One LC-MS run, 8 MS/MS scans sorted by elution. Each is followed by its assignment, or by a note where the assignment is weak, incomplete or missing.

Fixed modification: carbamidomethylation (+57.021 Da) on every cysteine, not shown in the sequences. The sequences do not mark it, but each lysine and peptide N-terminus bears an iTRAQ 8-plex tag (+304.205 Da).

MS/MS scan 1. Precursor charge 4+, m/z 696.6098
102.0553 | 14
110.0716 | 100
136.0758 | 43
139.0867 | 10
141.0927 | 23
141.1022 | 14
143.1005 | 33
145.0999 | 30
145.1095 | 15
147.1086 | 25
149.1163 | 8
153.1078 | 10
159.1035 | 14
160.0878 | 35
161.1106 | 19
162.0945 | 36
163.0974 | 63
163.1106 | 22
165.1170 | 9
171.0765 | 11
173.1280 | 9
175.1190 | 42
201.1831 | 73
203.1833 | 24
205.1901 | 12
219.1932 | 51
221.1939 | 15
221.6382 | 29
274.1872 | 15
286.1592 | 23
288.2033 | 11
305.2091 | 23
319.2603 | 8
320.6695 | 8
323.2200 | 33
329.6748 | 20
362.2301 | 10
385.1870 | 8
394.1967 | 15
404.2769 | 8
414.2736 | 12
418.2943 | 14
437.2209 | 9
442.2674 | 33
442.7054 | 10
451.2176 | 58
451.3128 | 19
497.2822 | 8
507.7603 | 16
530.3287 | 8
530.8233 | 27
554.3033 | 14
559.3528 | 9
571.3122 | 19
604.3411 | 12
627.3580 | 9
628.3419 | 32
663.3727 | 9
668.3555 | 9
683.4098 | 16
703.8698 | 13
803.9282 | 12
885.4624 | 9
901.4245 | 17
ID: HESENLYSIACDKPQQ[Deamidated]VR
Probability: 65%
Other candidates: HESENLYSIACDKPQ[Deamidated]QVR [35%]
The peaks do not settle the modification site.
Assigned peaks (first sequence): [(102.0553, "Imm-E"), (110.0716, "Imm-H"), (136.0758, "Imm-Y"), (175.1190, "y1+"), (221.6382, "b1++"), (274.1872, "y2+"), (286.1592, "b2++"), (305.2091, "tag ion"), (320.6695, "b3-H2O++"), (329.6748, "b3++"), (385.1870, "b4-H2O++"), (394.1967, "b4++"), (414.2736, "a1+"), (442.2674, "b1+"), (442.7054, "b5-NH3++"), (451.2176, "b5++"), (507.7603, "b6++"), (530.8233, "y6++"), (571.3122, "b2+"), (628.3419, "y5+"), (668.3555, "y8++"), (703.8698, "y9++"), (803.9282, "y11++"), (885.4624, "y12++"), (901.4245, "b5+")]

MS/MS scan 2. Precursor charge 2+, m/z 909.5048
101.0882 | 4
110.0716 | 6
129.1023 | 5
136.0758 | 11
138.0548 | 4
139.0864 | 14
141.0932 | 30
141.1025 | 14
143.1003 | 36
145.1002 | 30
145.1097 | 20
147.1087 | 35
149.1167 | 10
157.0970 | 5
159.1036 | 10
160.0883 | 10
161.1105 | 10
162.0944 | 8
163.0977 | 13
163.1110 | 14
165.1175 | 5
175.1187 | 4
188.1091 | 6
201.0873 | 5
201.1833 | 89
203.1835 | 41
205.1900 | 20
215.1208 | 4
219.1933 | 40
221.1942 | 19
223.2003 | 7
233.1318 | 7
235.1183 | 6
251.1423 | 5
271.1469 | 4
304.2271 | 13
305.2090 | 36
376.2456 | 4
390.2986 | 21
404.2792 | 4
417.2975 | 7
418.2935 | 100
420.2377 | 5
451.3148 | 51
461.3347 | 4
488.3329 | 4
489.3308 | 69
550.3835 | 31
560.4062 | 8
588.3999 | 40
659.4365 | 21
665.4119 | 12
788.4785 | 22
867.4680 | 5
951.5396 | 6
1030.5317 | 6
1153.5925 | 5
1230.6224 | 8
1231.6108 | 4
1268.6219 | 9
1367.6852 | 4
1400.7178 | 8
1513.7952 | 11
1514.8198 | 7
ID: IAVAQ[Deamidated]YSDDVK
Probability: 99%
Assigned peaks: [(136.0758, "Imm-Y"), (201.0873, "internal-AQ[Deamidated]"), (305.2090, "tag ion"), (390.2986, "a1+"), (418.2935, "b1+"), (451.3148, "y1+"), (461.3347, "a2+"), (489.3308, "b2+"), (550.3835, "y2+"), (560.4062, "a3+"), (588.3999, "b3+"), (659.4365, "b4+"), (665.4119, "y3+"), (788.4785, "b5+"), (867.4680, "y5+"), (951.5396, "b6+"), (1030.5317, "y6+"), (1153.5925, "b8+"), (1230.6224, "y8+"), (1268.6219, "b9+"), (1367.6852, "b10+"), (1400.7178, "y10+")]

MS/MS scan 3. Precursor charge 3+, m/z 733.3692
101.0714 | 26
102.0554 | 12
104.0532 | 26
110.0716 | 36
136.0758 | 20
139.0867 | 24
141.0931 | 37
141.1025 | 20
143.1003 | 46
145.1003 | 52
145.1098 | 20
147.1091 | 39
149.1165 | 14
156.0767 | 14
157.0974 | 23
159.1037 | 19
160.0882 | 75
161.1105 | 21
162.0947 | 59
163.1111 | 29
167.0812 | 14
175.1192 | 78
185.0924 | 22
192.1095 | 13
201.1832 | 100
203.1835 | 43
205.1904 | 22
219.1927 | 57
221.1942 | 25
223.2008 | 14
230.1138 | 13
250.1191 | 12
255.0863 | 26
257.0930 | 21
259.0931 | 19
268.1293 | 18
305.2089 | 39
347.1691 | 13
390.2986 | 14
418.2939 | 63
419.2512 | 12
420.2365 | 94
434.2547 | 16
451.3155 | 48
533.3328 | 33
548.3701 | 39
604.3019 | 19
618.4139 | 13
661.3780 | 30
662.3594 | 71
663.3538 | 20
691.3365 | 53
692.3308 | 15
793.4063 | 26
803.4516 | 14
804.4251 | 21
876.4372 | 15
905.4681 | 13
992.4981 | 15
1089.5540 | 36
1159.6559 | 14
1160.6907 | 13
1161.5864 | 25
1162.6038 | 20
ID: DIQ[Deamidated]MTQSPSTLSASVGDR
Probability: 95%
Assigned peaks: [(101.0714, "Imm-Q"), (104.0532, "Imm-M"), (175.1192, "y1+"), (347.1691, "y3+"), (420.2365, "b1+"), (533.3328, "b2+"), (604.3019, "y6+"), (662.3594, "b3+"), (691.3365, "y7+"), (793.4063, "b4+"), (804.4251, "y8+"), (876.4372, "b5-H2O+"), (905.4681, "y9+"), (992.4981, "y10+"), (1089.5540, "y11+")]

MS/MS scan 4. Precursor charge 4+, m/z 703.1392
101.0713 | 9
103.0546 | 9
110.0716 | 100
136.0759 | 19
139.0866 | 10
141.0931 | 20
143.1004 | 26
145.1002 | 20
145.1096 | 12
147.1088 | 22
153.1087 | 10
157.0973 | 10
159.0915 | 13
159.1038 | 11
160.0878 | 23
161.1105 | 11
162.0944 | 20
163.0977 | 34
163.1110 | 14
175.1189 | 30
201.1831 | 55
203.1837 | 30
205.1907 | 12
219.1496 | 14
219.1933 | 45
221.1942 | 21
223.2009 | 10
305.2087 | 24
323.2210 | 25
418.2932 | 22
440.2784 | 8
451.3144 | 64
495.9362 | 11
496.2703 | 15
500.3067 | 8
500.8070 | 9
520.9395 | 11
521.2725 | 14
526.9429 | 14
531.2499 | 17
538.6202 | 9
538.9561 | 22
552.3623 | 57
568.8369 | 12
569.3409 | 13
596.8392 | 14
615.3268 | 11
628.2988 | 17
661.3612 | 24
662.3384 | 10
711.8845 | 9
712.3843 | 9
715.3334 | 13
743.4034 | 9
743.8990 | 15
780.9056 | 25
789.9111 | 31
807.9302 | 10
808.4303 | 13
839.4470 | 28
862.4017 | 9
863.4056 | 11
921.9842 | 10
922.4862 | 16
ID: LVSNHSLHETSSVFVDSLTK selected as M+1
Probability: 80%
Other candidates: something unlisted [20%]
Assigned peaks: [(110.0716, "Imm-H"), (418.2932, "b1+"), (451.3144, "y1+"), (552.3623, "y2+"), (596.8392, "b8++"), (661.3612, "b9++"), (711.8845, "b10++"), (712.3843, "b10++ isotope"), (789.9111, "b12-H2O++"), (839.4470, "b13-H2O++"), (921.9842, "b14++"), (922.4862, "b14++ isotope")]

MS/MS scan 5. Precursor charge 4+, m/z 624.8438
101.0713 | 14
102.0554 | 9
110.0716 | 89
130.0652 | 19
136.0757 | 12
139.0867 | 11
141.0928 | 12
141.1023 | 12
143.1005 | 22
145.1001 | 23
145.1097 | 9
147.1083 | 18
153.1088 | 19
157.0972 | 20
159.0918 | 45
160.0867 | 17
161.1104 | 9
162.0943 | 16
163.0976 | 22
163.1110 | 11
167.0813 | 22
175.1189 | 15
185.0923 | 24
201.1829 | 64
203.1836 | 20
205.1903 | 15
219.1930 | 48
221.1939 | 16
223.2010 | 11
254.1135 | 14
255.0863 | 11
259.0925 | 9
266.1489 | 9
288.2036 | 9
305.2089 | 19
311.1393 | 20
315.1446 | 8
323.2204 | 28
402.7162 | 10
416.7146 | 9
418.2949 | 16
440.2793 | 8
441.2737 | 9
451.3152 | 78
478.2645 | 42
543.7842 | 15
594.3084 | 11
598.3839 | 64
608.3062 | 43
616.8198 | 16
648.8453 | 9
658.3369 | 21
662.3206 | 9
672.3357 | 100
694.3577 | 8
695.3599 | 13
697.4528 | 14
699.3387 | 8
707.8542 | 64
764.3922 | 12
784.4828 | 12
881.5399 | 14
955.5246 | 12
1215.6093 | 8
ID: HRLEDMEQALSPSVFK selected as M+1
Probability: 99%
Assigned peaks: [(101.0713, "Imm-Q"), (102.0554, "Imm-E"), (110.0716, "Imm-H"), (157.0972, "internal-SP-CO"), (167.0813, "internal-SP-H2O"), (185.0923, "internal-SP"), (441.2737, "y5++"), (451.3152, "y1+"), (478.2645, "b5++"), (543.7842, "b6++"), (608.3062, "b7++"), (672.3357, "b8++"), (697.4528, "y3+"), (699.3387, "b9-NH3++"), (707.8542, "b9++"), (764.3922, "b10++"), (784.4828, "y4+"), (881.5399, "y5+"), (955.5246, "b5+"), (1215.6093, "b7+")]

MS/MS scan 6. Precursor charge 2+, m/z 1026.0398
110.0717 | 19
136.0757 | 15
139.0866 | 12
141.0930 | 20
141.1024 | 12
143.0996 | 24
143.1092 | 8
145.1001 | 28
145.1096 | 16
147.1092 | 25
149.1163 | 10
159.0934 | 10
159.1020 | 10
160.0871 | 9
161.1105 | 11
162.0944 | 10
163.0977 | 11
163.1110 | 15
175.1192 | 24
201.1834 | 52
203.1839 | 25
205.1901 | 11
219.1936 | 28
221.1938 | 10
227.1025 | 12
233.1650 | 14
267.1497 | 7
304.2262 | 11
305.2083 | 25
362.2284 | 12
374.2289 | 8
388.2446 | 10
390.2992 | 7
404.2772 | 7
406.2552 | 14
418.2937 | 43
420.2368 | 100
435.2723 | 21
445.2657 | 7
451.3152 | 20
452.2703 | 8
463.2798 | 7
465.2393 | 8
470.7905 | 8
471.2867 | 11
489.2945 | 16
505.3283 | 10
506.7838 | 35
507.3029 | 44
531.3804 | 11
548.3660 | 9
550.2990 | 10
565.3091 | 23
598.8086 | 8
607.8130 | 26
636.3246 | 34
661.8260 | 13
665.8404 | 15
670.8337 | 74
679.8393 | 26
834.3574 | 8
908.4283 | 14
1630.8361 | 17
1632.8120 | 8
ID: DPAEALQLPMDYVQR selected as M+1
Probability: 25%
Other candidates: something unlisted [75%]
Assigned peaks: [(136.0757, "Imm-Y"), (175.1192, "y1+"), (420.2368, "b1+"), (489.2945, "a2+"), (565.3091, "y4+"), (908.4283, "y7+"), (1630.8361, "y14+")]

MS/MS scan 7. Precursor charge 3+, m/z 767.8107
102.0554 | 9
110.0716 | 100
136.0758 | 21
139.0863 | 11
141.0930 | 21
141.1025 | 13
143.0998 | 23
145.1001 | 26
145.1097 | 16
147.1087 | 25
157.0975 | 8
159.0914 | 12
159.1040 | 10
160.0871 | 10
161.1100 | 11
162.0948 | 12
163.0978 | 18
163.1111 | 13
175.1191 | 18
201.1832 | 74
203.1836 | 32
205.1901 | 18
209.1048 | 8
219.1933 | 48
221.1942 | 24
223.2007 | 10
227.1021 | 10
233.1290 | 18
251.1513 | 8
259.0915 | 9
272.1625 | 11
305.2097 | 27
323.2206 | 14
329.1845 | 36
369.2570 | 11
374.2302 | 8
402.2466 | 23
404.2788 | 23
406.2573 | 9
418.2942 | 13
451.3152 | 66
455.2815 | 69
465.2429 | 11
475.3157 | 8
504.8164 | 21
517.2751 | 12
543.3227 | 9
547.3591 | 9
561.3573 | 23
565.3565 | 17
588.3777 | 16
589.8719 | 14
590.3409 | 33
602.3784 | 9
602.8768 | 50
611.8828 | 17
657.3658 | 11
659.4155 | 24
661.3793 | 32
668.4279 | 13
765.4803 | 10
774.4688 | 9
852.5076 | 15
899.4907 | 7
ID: KGDVLTLLSSINK selected as M+1
Probability: 99%
Assigned peaks: [(305.2097, "tag ion"), (369.2570, "b1++"), (374.2302, "y4-H2O++"), (451.3152, "y1+"), (455.2815, "b3++"), (504.8164, "b4++"), (561.3573, "b5++"), (565.3565, "y2+"), (602.8768, "b6-H2O++"), (611.8828, "b6++"), (659.4155, "b7-H2O++"), (668.4279, "b7++"), (765.4803, "y4+"), (852.5076, "y5+")]

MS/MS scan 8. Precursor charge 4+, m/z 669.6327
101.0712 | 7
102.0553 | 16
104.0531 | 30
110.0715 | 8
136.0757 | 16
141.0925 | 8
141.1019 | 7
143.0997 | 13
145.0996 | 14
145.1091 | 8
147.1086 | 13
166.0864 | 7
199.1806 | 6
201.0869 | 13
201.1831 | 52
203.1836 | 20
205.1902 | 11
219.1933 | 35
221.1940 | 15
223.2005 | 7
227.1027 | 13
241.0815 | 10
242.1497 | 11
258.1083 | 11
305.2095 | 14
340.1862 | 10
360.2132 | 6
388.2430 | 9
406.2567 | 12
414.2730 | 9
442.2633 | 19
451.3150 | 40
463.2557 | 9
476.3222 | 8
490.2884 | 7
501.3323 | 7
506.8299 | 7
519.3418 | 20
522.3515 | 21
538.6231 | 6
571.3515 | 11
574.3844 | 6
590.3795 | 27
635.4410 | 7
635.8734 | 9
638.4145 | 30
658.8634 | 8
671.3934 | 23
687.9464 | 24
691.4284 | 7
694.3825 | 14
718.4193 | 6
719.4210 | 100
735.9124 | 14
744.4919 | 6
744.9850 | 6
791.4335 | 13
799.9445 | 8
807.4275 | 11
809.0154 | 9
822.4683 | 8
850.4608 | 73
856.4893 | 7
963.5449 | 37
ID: TLAEMLLQEAEEEKK selected as M+1
Probability: 99%
Assigned peaks: [(101.0712, "Imm-Q"), (102.0553, "Imm-E"), (104.0531, "Imm-M"), (201.0869, "internal-AE"), (242.1497, "internal-LQ"), (258.1083, "internal-QE"), (305.2095, "tag ion"), (406.2567, "b1+"), (451.3150, "y1+"), (501.3323, "b2-H2O+"), (506.8299, "y3++"), (519.3418, "b2+"), (571.3515, "y4++"), (590.3795, "b3+"), (635.8734, "y5++"), (671.3934, "y6++"), (691.4284, "a4+"), (719.4210, "b4+"), (735.9124, "y7++"), (791.4335, "y8-NH3++"), (799.9445, "y8++"), (822.4683, "a5+"), (850.4608, "b5+"), (856.4893, "y9++"), (963.5449, "b6+")]

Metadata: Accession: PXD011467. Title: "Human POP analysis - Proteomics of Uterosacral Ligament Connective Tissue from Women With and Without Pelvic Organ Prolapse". The analysed material came from Homo sapiens. Sample conditions: material: uterosacral ligament connective tissue. The enzyme used for digestion was trypsin. Run on Q Exactive.